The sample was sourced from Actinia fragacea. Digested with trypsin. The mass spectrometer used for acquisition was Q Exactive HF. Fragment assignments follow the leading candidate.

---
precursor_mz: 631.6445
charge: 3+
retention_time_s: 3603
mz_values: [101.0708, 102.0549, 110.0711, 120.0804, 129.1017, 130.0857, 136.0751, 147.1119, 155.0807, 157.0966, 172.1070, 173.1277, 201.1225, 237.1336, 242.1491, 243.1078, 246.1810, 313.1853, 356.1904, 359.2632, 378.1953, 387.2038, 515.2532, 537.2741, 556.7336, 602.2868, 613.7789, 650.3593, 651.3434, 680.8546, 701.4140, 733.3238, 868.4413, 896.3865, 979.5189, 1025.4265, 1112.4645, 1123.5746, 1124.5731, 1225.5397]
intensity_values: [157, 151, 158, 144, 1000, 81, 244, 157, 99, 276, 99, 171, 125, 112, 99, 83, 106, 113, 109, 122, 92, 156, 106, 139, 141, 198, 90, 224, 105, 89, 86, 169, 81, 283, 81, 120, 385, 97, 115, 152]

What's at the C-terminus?
The residue is lysine (K).

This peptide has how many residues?
Residue count: 17.

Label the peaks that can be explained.
* 147.11 = y1 +K
* 378.20 = y4 +SSG
* 515.25 = y5 +H
* 602.29 = y6 +S
* 733.32 = y7 +M
* 896.39 = y8 +Y
* 1025.43 = y9 +E
* 1112.46 = y10 +S
* 556.73 = y10²⁺
* 1225.54 = y11 +L
* 313.19 = b3 +QAL
* 129.10 = y1-H2O
* 130.09 = y1-NH3
* 537.27 = b5-H2O
* 650.36 = b6-H2O
* 651.34 = b6-NH3
* 979.52 = b9-H2O
* 101.07 = a1
* 172.11 = a2
* 173.13 = int LS-CO
* 201.12 = int LS
* 242.15 = int LQ
* 243.11 = int QN
* 356.19 = int LQN
* 102.05 = E immonium
* 110.07 = H immonium
* 136.08 = Y immonium

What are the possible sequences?
QALQNLLSEYMSHSSGK (very strong)